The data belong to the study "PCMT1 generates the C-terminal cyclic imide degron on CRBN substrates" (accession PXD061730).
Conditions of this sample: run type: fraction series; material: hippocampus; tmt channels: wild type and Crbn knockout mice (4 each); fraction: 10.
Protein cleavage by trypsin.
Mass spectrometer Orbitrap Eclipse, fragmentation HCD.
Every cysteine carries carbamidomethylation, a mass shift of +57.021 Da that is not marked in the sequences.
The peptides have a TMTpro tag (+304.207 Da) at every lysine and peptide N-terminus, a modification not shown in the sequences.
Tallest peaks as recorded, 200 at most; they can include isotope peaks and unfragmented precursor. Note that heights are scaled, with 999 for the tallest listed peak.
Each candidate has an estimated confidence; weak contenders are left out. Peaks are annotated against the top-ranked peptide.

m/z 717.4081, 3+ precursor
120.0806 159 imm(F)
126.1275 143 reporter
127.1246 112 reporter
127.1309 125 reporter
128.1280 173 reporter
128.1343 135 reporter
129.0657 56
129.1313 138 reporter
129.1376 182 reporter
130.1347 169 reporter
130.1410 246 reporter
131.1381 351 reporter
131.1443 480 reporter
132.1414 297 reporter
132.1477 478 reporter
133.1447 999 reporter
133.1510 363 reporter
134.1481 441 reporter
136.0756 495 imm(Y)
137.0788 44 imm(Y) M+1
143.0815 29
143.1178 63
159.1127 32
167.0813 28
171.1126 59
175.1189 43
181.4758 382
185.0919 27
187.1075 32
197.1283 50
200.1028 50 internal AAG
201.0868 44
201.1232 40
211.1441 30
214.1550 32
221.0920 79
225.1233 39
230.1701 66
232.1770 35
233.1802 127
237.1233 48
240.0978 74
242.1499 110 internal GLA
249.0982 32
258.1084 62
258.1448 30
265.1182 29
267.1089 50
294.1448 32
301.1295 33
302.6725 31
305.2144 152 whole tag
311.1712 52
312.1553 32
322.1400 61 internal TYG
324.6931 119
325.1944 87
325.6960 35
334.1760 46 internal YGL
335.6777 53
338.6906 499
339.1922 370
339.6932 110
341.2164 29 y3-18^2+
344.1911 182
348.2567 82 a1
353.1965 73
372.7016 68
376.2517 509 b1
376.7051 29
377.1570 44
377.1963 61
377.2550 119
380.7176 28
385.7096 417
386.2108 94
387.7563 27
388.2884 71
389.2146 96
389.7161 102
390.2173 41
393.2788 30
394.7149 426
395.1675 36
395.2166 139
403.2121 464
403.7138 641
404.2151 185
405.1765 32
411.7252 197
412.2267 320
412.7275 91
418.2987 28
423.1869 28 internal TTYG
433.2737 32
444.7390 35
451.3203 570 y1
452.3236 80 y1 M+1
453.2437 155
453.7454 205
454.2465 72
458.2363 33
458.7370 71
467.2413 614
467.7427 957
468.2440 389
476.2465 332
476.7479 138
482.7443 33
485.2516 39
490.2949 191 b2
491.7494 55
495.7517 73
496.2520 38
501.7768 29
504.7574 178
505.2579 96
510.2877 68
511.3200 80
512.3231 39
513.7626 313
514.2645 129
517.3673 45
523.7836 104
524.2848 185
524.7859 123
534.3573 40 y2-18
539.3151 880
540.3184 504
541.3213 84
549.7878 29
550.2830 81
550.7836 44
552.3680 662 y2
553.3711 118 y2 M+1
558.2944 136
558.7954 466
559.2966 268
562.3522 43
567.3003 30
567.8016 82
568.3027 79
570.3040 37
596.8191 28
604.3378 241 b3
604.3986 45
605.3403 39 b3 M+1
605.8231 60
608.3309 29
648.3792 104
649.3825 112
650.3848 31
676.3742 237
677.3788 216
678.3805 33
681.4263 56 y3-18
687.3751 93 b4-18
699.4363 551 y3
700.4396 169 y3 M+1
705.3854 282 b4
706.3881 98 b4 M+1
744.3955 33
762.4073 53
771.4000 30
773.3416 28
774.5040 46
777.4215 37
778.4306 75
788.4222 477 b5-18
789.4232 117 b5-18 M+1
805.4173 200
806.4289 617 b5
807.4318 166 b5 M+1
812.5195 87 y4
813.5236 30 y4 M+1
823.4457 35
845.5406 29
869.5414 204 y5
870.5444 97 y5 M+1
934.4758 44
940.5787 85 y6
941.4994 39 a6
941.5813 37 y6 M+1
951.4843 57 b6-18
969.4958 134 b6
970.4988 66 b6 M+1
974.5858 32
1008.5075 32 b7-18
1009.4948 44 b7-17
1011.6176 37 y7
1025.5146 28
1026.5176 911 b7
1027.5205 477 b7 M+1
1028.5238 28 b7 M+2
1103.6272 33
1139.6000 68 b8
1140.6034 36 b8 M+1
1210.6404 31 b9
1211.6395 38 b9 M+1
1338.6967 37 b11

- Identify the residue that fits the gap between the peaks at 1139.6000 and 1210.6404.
  gap=71.0404; residue=alanine (A); residue mass=71.0371

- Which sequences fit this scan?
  {"ANNTTYGLAAGLFTK": 0.99}

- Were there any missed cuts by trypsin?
  No, none.

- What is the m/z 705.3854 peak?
  mz=705.3854; ion=b4; description=the first 4 residues (ANNT), charge 1+

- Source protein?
  Aldehyde dehydrogenase 1A1 (Aldh1a1, P24549, Mus musculus), residues 421 to 435.

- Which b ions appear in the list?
  b1, b2, b3, b4, b5, b6, b7, b8, b9 and b11.